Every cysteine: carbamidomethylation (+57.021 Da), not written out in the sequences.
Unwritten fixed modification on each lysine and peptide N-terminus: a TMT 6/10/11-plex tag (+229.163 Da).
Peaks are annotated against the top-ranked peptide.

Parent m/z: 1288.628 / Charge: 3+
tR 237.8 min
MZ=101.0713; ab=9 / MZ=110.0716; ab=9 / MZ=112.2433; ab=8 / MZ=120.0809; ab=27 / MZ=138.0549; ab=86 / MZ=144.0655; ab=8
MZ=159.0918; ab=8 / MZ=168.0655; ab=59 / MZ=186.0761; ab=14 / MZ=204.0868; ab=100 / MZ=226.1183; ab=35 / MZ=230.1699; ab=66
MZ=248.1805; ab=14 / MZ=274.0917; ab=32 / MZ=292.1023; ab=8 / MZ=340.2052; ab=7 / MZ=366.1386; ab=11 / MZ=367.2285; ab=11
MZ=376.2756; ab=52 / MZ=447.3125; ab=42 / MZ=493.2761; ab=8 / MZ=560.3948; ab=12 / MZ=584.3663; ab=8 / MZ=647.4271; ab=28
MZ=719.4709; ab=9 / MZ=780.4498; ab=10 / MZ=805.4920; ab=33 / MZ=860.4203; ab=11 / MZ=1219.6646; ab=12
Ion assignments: 376.2756 is y1+ | 447.3125 is y2+ | 560.3948 is y3+ | 647.4271 is y4+ | 805.4920 is y6+ | 1219.6646 is y10+ | 367.2285 is b1+ | 860.4203 is b5+ | 101.0713 is imm. Q | 110.0716 is imm. H | 230.1699 is tag ion
Possible peptides:
1. HLS(ph)NVSSTGSIDMVDS(ph)PQLATLADEVSASLAK via the M+2 peak: 0.15
2. HLSNVSS(ph)TGSIDMVDS(ph)PQLATLADEVSASLAK via the M+2 peak: 0.15
3. HLSNVS(ph)STGSIDMVDS(ph)PQLATLADEVSASLAK via the M+2 peak: 0.10
4. HLSNVSSTGS(ph)IDMVDS(ph)PQLATLADEVSASLAK via the M+2 peak: 0.10
These differ only in where the modification sits.
Observed mass: 3862.862 Da (M+2 peak)

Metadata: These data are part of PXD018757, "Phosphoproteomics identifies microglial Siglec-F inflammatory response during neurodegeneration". Sample: Mus musculus. Experimental condition: method: TMT labelled, phosphopeptide enrichment, LC-MS/MS. Enzyme used for proteolysis: trypsin. Fragmented by HCD.